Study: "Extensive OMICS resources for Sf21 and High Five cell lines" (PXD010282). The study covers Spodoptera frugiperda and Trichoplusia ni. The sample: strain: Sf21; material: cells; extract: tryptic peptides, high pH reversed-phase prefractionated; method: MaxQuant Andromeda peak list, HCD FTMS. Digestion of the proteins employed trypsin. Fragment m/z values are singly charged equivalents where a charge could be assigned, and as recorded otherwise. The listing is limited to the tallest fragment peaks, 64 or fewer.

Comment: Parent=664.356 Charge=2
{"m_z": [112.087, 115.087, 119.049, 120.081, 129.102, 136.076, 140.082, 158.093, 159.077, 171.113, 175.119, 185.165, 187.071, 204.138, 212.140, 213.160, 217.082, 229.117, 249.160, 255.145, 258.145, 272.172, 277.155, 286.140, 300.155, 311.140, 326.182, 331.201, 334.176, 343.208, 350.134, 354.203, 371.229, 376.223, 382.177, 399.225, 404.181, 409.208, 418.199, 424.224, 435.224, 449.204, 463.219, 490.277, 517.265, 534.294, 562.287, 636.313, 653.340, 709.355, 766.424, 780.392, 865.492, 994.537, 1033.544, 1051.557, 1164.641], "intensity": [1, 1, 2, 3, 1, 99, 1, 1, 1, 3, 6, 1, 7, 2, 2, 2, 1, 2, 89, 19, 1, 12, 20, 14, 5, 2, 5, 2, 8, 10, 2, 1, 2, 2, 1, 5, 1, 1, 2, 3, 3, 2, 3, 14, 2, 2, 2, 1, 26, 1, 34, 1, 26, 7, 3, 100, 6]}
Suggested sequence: YIGEVLYFAPR
Confidence: 99%
Molecular formula: C65H94N14O16 | Matched intensity: 95% | Backbone bonds with an ion: 10 of 10 | Protein: Uncharacterized protein LOC118274608 (LOC118274608, A0A9R0EPW5) | Protein's organism: Spodoptera frugiperda | Residues whose order the peaks leave open: none
Ions assigned:
mz,ion
112.087,immonium R-NH3
120.081,immonium F
136.076,immonium Y
158.093,y_1-NH3+
159.077,int GE-CO
171.113,int IG
175.119,y_1+
185.165,int VL-CO
187.071,int GE
213.160,int VL
229.117,int EV
249.160,a_2+
255.145,y_2-NH3+
272.172,y_2+
277.155,b_2+
286.140,int GEV
300.155,int IGE
311.140,int YF
326.182,y_3-NH3+
334.176,b_3+
343.208,y_3+
376.223,int VLY
382.177,int YFA
399.225,int IGEV
424.224,int LYF
435.224,a_4+
463.219,b_4+
490.277,y_4+
534.294,a_5+
562.287,b_5+
636.313,y_5-NH3+
653.340,y_5+
766.424,y_6+
865.492,y_7+
994.537,y_8+
1033.544,y_9-H2O+
1051.557,y_9+
1164.641,y_10+